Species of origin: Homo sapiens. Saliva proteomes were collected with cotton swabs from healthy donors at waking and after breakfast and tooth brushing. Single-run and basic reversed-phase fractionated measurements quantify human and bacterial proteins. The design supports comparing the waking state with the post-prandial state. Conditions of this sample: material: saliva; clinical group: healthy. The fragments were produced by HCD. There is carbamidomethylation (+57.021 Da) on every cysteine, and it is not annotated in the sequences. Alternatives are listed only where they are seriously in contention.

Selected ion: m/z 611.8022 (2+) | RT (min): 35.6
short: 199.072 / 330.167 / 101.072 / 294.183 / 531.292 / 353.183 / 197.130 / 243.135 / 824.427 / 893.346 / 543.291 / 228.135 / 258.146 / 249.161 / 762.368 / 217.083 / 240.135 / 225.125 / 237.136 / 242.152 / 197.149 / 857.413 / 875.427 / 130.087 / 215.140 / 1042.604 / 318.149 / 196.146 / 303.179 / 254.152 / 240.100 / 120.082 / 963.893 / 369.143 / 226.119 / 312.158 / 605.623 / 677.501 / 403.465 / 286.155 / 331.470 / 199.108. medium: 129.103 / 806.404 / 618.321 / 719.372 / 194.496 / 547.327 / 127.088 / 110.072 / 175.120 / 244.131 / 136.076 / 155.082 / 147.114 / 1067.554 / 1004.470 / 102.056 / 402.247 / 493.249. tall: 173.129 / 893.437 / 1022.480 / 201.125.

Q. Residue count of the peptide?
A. 11 amino acid residues.

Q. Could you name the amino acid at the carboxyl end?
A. R (arginine).

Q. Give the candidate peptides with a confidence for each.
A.
#1 SLESSTSEVQR, confident

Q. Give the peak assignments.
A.
- 173.129: a2
- 893.437: y8
- 1022.480: y9
- 201.125: b2
- 806.404: y7
- 618.321: y5
- 719.372: y6
- 175.120: y1
- 1004.470: y9-H2O
- 102.056: Imm-E
- 402.247: y3
- 199.072: int. ES-H2O
- 330.167: b3
- 101.072: Imm-Q
- 531.292: y4
- 243.135: int. LE
- 228.135: int. VQ
- 217.083: int. ES
- 225.125: int. LE-H2O
- 875.427: y8-H2O
- 215.140: int. LE-CO
- 303.179: y2
- 312.158: b3-H2O
- 286.155: y2-NH3

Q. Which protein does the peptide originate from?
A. Desmocollin-2 (DSC2, Q02487), residues 611 to 621.